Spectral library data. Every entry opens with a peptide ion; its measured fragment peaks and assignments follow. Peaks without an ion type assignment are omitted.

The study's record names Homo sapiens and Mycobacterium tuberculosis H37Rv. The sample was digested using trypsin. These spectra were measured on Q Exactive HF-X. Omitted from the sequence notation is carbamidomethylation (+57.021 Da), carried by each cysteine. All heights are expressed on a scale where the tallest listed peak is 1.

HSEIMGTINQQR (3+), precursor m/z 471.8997
101.071; 0.121 immonium Q / 102.055; 0.152 immonium E / 104.053; 0.197 immonium M / 110.072; 0.927 immonium H / 112.087; 0.100 immonium R-NH3 /
158.092; 0.172 y1-NH3 / 175.119; 0.691 y1 / 225.098; 1.000 b2 / 286.151; 0.270 y2-NH3 / 303.177; 0.560 y2 /
354.141; 0.169 b3 / 431.237; 0.245 y3 / 467.225; 0.356 b4 / 528.254; 0.138 y4-NH3 / 545.279; 0.844 y4 /
598.266; 0.142 b5 / 655.288; 0.138 b6 / 658.363; 0.173 y5 / 738.325; 0.225 b7-H2O / 756.334; 0.101 b7 /
816.431; 0.106 y7
Confidence in the match: 99%

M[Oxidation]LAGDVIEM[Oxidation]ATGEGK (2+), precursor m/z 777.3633
129.102; 0.714 y1-H2O / 130.086; 0.176 y1-NH3 / 147.112; 0.347 y1 / 204.134; 0.268 y2 / 233.131; 1.000 a2 /
261.126; 0.805 b2 / 332.162; 0.378 b3 / 372.158; 0.181 internal-IEM[Oxidation]-H2O / 390.168; 0.199 internal-IEM[Oxidation] / 390.200; 0.220 y4 /
489.234; 0.251 internal-VIEM[Oxidation] / 504.211; 0.162 b5 / 562.281; 0.200 y6 / 709.325; 0.184 y7 / 838.362; 0.361 y8 /
951.446; 0.342 y9 / 1158.567; 0.338 y12-CH4SO / 1222.554; 0.487 y12 / 1229.597; 0.477 y13-CH4SO / 1293.596; 0.321 y13
Confidence in the match: 99%

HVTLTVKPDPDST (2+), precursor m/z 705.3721
110.071; 0.585 immonium H / 173.128; 0.040 internal-VT-CO / 183.113; 0.050 internal-VT-H2O / 201.123; 0.180 internal-VT / 209.139; 1.000 a2 /
213.087; 0.175 internal-PD / 228.170; 0.049 internal-VK / 237.134; 0.893 b2 / 298.177; 0.038 internal-TLT-H2O / 300.118; 0.073 internal-PDS /
316.186; 0.070 internal-TLT / 338.182; 0.087 b3 / 401.166; 0.066 y4-H2O / 415.254; 0.086 internal-VTLT / 419.176; 0.220 y4 /
451.266; 0.049 b4 / 534.303; 0.045 b5-H2O / 552.313; 0.053 b5 / 631.257; 0.298 y6 / 633.371; 0.066 b6-H2O /
696.360; 0.104 prec-H2O^2+ / 759.350; 0.169 y7 / 779.477; 0.049 b7 / 858.417; 0.071 y8 / 959.465; 0.077 y9 /
991.552; 0.101 b9 / 1054.542; 0.040 y10-H2O / 1072.542; 0.076 y10 / 1155.591; 0.063 y11-H2O / 1173.598; 0.544 y11 /
1272.665; 0.115 y12
Confidence in the match: 90%

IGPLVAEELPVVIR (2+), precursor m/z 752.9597
155.082; 0.107 internal-GP / 175.119; 0.142 y1 / 183.149; 0.251 internal-PL-CO / 197.129; 0.055 internal-PV / 211.144; 0.209 internal-PL /
213.160; 0.061 internal-LV / 240.171; 0.059 a3 / 268.165; 0.325 b3 / 310.212; 0.111 internal-PLV / 340.186; 0.043 internal-ELP /
353.254; 0.190 a4 / 367.233; 0.195 internal-GPLV / 381.249; 0.137 b4 / 452.323; 0.143 a5 / 480.317; 0.062 b5 /
583.393; 0.221 y5 / 696.478; 0.172 y6 / 825.518; 0.196 y7 / 954.562; 0.314 y8 / 1025.597; 1.000 y9 /
1124.666; 0.476 y10 / 1237.744; 0.069 y11
Confidence in the match: 99%

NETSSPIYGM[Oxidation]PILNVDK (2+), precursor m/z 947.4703
102.055; 0.148 immonium E / 129.102; 0.235 y1-H2O / 130.086; 0.110 y1-NH3 / 136.076; 0.119 immonium Y / 147.113; 0.171 y1 /
183.149; 0.294 internal-PI-CO / 211.144; 0.260 internal-PI / 213.087; 0.134 internal-ET-H2O / 216.098; 0.442 a2 / 226.083; 0.294 b2-H2O /
231.097; 0.239 internal-ET / 244.093; 1.000 b2 / 262.140; 0.267 y2 / 328.114; 0.151 b3-NH3 / 345.140; 0.343 b3 /
414.161; 0.225 b4-H2O / 475.252; 0.325 y4 / 501.193; 0.209 b5-H2O / 578.264; 0.170 internal-PIYGM[Oxidation] / 588.335; 0.260 y5 /
688.372; 0.165 y12^2+ / 711.327; 0.106 b7-H2O / 798.471; 0.841 y7 / 938.532; 0.334 y9-CH4SO / 1002.527; 0.351 y9 /
1101.591; 0.327 y10-CH4SO / 1165.592; 0.429 y10 / 1311.737; 0.498 y12-CH4SO / 1375.733; 0.665 y12 / 1398.763; 0.209 y13-CH4SO
Confidence in the match: 99%